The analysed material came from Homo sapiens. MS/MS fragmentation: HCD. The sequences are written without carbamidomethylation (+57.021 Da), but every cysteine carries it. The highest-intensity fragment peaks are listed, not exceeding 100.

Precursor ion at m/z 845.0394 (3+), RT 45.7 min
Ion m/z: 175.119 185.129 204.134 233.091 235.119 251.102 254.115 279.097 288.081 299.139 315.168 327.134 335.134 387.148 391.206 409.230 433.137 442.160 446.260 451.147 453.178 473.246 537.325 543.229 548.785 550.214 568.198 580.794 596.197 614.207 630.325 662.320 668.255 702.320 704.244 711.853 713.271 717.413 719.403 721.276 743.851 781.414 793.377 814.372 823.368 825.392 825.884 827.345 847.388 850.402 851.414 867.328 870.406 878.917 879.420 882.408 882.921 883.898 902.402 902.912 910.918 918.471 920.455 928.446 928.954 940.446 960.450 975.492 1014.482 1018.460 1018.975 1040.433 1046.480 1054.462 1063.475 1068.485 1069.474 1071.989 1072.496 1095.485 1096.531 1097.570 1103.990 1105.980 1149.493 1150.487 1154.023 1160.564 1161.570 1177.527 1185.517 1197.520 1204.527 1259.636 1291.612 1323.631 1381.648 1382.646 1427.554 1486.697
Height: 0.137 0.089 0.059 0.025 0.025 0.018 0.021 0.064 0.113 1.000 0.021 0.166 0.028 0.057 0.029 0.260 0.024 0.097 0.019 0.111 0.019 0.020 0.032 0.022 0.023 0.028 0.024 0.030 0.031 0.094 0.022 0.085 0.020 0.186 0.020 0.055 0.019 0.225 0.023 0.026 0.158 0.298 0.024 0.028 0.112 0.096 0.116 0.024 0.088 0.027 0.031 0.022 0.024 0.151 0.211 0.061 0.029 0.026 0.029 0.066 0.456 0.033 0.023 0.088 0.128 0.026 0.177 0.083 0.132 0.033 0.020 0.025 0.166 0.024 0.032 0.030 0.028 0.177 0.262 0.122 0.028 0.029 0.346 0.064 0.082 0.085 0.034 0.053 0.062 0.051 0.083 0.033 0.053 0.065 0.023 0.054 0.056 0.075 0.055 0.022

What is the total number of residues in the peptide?
The peptide is 21 residues long.

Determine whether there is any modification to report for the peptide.
Yes. On the peptide: oxidation on M17.

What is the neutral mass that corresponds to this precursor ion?
2532.096 Da [(m/z − 1.00728) × 3].

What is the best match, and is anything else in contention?
YYDGDVGNYYYGQGHPM[Oxidation]KPHR (0.99)

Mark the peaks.
175.119 y1 +R, 409.230 y3 +PH, 537.325 y4 +K, 781.414 y6 +PM[Oxidation], 391.206 y6++, 918.471 y7 +H, 975.492 y8 +G, 1160.564 y10 +GQ, 580.794 y10++, 1323.631 y11 +Y, 662.320 y11++, 1486.697 y12 +Y, 743.851 y12++, 825.392 y13++ +Y, 882.408 y14++ +N, 910.918 y15++ +G, 960.450 y16++ +V, 1046.480 y18++ +GD, 1103.990 y19++ +D, 1185.517 y20++ +Y, 327.134 b2 +YY, 442.160 b3 +D, 614.207 b5 +GD, 713.271 b6 +V, 717.413 y6-CH4SO, 1259.636 y11-CH4SO, 630.325 y11-CH4SO++, 711.853 y12-CH4SO++, 850.402 y14-CH4SO++, 878.917 y15-CH4SO++, 902.402 y15-NH3++, 928.446 y16-CH4SO++, 1014.482 y18-CH4SO++, 1071.989 y19-CH4SO++, 1095.485 y19-NH3++, 596.197 b5-H2O, 299.139 a2, 235.119 HP internal, 251.102 YD-CO internal, 279.097 YD internal, 288.081 DGD internal, 335.134 GNY internal, 387.148 DGDV internal, 451.147 YDGD internal, 879.420 y15-CH4SO++ isotope, 928.954 y16-CH4SO++ isotope, 1072.496 y19-CH4SO++ isotope, 1161.570 y10 isotope

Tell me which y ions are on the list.
y1, y3, y4, y6, y7, y8, y10, y11, y12, y13, y14, y15, y16, y18, y19 and y20.

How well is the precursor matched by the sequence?
We calculate m/z 845.0378, so the error is +1.8 ppm.

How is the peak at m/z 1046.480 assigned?
That peak, m/z 1046.480, is y18++: the last 18 residues (GDVGNYYYGQGHPMKPHR), charge 2+.

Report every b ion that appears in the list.
b2, b3, b5 and b6.